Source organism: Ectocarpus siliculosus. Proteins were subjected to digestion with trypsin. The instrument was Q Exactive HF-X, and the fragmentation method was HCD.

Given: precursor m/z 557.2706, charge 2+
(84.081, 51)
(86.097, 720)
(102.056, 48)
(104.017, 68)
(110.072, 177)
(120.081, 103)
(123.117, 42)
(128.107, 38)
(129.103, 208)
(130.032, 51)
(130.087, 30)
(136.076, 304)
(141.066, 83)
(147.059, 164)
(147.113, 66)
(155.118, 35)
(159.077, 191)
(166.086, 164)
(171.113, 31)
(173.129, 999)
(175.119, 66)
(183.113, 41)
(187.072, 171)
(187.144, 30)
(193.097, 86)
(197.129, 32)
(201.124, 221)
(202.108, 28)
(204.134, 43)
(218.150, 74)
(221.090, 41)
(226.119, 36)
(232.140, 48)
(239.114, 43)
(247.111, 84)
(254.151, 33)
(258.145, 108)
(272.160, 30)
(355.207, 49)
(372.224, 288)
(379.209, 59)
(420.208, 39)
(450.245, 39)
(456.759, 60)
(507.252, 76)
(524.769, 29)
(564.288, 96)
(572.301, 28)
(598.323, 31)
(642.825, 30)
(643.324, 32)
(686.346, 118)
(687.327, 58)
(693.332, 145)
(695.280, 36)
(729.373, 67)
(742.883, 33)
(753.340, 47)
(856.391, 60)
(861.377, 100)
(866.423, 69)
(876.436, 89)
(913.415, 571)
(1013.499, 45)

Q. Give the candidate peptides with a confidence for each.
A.
* SIGYENAFGR: near certain

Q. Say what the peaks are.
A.
imm. L/I 86.097
imm. E 102.056
imm. F 120.081
imm. Y 136.076
IG internal 171.113
a2 173.129
y1 175.119
b2-H2O 183.113
GY-CO internal 193.097
b2 201.124
GY internal 221.090
y2 232.140
b3 258.145
y3 379.209
y4 450.245
y5 564.288
y6 693.332
y7 856.391
y8 913.415